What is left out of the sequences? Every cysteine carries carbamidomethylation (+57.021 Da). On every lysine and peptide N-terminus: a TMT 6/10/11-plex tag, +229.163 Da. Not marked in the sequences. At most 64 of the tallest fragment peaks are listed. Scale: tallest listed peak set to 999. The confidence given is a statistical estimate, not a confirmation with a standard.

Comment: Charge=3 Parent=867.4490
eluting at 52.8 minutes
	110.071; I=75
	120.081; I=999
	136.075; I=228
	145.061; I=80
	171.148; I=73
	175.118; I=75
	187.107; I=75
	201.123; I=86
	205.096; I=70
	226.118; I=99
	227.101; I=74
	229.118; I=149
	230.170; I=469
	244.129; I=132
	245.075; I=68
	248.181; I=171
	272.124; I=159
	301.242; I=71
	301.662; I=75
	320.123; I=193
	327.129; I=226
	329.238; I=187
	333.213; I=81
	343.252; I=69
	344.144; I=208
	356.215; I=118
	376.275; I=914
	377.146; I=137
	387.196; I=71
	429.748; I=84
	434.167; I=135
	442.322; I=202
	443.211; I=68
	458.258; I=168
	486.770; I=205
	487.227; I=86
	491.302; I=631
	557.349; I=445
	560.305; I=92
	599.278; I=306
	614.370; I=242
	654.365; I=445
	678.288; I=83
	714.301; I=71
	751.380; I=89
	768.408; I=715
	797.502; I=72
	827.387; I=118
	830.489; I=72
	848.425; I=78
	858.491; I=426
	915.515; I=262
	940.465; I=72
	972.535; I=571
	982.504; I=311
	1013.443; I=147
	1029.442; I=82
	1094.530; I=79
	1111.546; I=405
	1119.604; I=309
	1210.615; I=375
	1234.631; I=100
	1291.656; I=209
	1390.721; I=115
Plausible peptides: {"VIDGPFGGFN[+0.9840]GVVEDVNYDK": "almost certain, 99%"}
Modifications: deamidation on N10
Elemental formula: C113[13C]8H180N24[15N]2O37
Explained intensity: 74%
Protein: Transcription termination/antitermination protein NusG (nusG, A0A6P1ZHB7)
Residues: 154-173
Matched peaks: 120.081 is imm(F); 376.275 is y1; 768.408 is y4; 491.302 is y2; 972.535 is b8; 230.170 is cleaved tag; 557.349 is b3; 654.365 is y3; 858.491 is b6; 1111.546 is y7; 1210.615 is y8; 982.504 is y6; 1119.604 is b9; 915.515 is b7; 614.370 is b4; 136.075 is imm(Y); 1291.656 is b11; 344.144 is int(VED); 442.322 is b2; 320.123 is int(GFN[+0.9840]); 329.238 is b1; 272.124 is int(N[+0.9840]GV); 229.118 is int(ID); 377.146 is int(GGFN[+0.9840]); 1390.721 is b12; 1234.631 is b10; 751.380 is y4-NH3; 201.123 is int(ID-CO); 301.242 is a1; 205.096 is int(FG); 245.075 is int(ED); 443.211 is int(VVED)

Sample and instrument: The specimen is from Oceanidesulfovibrio marinus. The sample: run type: fraction series; strain: CS1; material: cells. Peptides were generated by digestion with trypsin. Instrument used: Q Exactive Plus. Fragmentation used: HCD.